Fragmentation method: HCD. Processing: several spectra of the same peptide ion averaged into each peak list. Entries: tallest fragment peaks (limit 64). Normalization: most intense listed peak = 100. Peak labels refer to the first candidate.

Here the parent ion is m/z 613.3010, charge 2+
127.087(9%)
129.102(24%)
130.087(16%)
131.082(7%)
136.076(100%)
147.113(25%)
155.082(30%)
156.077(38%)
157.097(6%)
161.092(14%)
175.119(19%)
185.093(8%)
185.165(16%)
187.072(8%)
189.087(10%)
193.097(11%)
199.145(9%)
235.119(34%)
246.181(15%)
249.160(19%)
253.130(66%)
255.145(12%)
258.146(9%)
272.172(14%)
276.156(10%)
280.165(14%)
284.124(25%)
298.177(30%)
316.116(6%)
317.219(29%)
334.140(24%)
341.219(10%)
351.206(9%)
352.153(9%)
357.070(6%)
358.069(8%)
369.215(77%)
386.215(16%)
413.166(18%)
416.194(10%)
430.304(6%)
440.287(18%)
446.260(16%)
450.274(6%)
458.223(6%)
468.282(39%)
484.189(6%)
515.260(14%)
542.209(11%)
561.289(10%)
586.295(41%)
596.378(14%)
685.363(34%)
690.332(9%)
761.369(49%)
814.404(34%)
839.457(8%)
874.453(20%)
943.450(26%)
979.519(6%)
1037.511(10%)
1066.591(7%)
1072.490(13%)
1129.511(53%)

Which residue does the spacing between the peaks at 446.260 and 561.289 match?
Here the gap is 115.029, a match for aspartate (D) with its residue mass of 115.027.

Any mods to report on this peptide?
None to report.

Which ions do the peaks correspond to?
y1 +K = 147.113, y2 +E = 276.156, y4 +GI = 446.260, y5 +D = 561.289, y6 +E = 690.332, y7 +A = 761.369, y8 +I = 874.453, y9 +Y = 1037.511, b2 +TS = 189.087, b3 +Y = 352.153, y1-H2O = 129.102, y1-NH3 = 130.087, y2-H2O = 258.146, b3-H2O = 334.140, a2 = 161.092, int. AED = 316.116, immonium Y = 136.076

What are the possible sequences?
TSYIAEDGIEK
Confidence: 99%

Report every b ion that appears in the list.
b2 and b3.

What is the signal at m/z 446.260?
m/z 446.260: y4, the last 4 residues (GIEK), charge 1+.

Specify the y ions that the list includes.
y1, y2, y4, y5, y6, y7, y8 and y9.

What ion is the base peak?
Ion: immonium Y. m/z: 136.076. Corresponds to the immonium ion of tyrosine.